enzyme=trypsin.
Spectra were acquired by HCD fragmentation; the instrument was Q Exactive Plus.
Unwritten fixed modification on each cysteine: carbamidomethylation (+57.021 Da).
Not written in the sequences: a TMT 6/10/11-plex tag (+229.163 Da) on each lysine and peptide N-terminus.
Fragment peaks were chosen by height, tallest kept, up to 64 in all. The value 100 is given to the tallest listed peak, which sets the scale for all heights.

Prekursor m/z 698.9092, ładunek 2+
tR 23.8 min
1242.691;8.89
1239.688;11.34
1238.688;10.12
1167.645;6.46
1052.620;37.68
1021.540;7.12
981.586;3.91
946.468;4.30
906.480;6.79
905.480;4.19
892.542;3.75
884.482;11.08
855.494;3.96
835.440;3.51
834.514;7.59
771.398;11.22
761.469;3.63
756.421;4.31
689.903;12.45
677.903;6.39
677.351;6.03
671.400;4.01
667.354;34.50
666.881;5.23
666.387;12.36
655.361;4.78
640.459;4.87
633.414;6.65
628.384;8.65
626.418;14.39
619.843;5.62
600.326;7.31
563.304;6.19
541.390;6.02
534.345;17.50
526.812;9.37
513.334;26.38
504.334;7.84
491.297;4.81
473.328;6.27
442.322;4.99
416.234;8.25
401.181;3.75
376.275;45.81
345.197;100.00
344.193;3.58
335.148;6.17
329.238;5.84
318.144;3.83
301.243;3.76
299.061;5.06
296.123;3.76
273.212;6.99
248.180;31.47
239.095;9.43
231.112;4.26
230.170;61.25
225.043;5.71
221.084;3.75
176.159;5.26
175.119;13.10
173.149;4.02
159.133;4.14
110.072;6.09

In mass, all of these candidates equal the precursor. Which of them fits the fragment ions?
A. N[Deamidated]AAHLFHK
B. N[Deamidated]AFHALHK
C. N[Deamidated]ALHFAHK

The answer is B. b and y ion matches: 10 for A, 14 for B and 11 for C.

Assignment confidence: 0.99
Fragment matches: imm(H) at 110.07; cleaved tag at 230.17; b1 at 345.20; y1 at 376.28; b2 at 416.23; y6^2 at 491.30; y2 at 513.33; y7^2 at 526.81; b3 at 563.30; y3 at 626.42; prec-H2O^2 at 689.90; b5 at 771.40; y5 at 834.51; b6 at 884.48; y6 at 981.59; b7 at 1021.54; y7 at 1052.62